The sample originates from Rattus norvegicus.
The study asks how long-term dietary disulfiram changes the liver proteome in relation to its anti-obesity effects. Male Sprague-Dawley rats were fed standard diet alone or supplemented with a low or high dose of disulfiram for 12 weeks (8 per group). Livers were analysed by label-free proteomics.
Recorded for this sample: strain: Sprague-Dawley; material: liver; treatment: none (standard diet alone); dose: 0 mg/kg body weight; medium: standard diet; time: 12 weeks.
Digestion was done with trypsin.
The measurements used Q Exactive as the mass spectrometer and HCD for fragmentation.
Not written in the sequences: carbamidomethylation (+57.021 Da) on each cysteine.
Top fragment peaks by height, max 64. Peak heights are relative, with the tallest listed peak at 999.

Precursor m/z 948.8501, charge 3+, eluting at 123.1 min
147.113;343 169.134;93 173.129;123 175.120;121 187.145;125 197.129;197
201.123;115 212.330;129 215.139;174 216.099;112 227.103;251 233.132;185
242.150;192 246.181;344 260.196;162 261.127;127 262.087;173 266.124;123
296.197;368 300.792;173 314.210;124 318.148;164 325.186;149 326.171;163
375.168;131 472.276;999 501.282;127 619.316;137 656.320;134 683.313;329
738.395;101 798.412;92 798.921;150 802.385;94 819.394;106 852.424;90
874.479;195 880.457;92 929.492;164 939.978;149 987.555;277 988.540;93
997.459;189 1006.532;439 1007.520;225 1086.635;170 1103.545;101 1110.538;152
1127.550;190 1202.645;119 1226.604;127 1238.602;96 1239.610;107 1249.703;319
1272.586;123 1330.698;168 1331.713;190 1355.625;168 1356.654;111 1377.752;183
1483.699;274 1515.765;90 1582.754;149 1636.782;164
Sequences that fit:
  M(ox)IGLDHPLIPVQHQYVITSTIPEVK: 99%
PTMs: oxidation on M1 | Calculated mass: 2843.5255 Da | Bond coverage: 14 of 24 | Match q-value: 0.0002 | Protein: Dimethylglycine dehydrogenase, mitochondrial (Dmgdh, A0A0G2K9Y2) | Species: Rattus norvegicus | Neutral mass: 2843.528 Da | Order not fixed by the main ion series: M1-I2, L4-H6, P7-I9, P10-V11, T18-I21, P22-E23
Peak annotations:
- 147.113: y(1)
- 246.181: y(2)
- 472.276: y(4)
- 874.479: y(8)
- 987.555: y(9)
- 1086.635: y(10)
- 1249.703: y(11)
- 1377.752: y(12)
- 261.127: b(2)
- 318.148: b(3)
- 683.313: b(6)
- 1006.532: b(9)
- 1202.645: b(11)
- 1330.698: b(12)
- 798.412: b(14)(2+)
- 929.492: b(16)(2+)
- 197.129: b(2)-CH4SO
- 619.316: b(6)-CH4SO
- 988.540: b(9)-H2O
- 233.132: a(2)
- 215.139: internal IT
- 227.103: internal PE
- 266.124: internal QH
- 325.186: internal PVQ
- 326.171: internal PEV
- 798.921: b(14)(2+)+i
- 1331.713: b(12)+i